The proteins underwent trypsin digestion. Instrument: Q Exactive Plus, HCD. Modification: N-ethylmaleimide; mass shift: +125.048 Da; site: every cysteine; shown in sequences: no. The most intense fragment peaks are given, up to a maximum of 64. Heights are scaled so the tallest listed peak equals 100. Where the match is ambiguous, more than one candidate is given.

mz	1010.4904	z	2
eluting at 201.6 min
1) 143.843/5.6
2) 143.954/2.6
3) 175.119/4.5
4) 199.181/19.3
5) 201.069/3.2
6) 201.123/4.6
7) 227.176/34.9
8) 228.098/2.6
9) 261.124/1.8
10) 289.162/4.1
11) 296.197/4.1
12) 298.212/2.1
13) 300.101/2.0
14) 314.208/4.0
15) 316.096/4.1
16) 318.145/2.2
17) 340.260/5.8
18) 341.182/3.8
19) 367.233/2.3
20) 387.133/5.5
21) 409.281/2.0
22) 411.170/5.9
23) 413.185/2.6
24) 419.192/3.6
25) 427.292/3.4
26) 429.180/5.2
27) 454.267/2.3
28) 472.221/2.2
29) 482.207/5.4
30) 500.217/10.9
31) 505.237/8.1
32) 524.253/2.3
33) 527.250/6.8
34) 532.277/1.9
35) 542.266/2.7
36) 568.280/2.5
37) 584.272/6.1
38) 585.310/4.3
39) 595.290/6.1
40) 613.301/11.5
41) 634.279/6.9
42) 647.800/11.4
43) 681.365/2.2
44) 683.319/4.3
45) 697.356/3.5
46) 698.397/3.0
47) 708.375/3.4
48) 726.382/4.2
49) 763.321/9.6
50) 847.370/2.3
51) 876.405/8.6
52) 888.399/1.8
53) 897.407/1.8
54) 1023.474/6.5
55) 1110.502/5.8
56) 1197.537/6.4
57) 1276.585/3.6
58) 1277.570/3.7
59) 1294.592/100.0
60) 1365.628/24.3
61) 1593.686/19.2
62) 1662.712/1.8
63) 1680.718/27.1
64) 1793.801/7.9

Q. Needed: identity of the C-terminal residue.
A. Arginine (R)

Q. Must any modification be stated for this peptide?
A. The answer is no.

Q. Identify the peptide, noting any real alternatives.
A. LLLSCAPSSFIEESENR
P(correct): 99%
Next best: none

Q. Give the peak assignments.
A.
175.119 → y1 +R
289.162 → y2 +N
505.237 → y4 +SE
634.279 → y5 +E
763.321 → y6 +E
876.405 → y7 +I
1023.474 → y8 +F
1110.502 → y9 +S
1197.537 → y10 +S
1294.592 → y11 +P
647.800 → y11^2
1365.628 → y12 +A
683.319 → y12^2
1593.686 → y13 +C
1680.718 → y14 +S
1793.801 → y15 +L
897.407 → y15^2
227.176 → b2 +LL
340.260 → b3 +L
427.292 → b4 +S
726.382 → b6 +CA
1276.585 → y11-H2O
1277.570 → y11-NH3
1662.712 → y14-H2O
888.399 → y15-H2O^2
409.281 → b4-H2O
708.375 → b6-H2O
199.181 → a2
201.123 → LS internal
296.197 → LLS-H2O internal
300.101 → CA internal
314.208 → LLS internal
316.096 → SC internal
387.133 → SCA internal
411.170 → LSC-H2O internal
419.192 → PSSF internal
429.180 → LSC internal
500.217 → LSCA internal
532.277 → PSSFI internal
542.266 → LLSC internal

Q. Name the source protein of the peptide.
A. Midasin (Dmel\CG13185, A8DYB0), residues 4325 to 4341.

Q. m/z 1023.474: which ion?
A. m/z: 1023.474 | Ion: y8 | Description: the last 8 residues (FIEESENR), charge 1+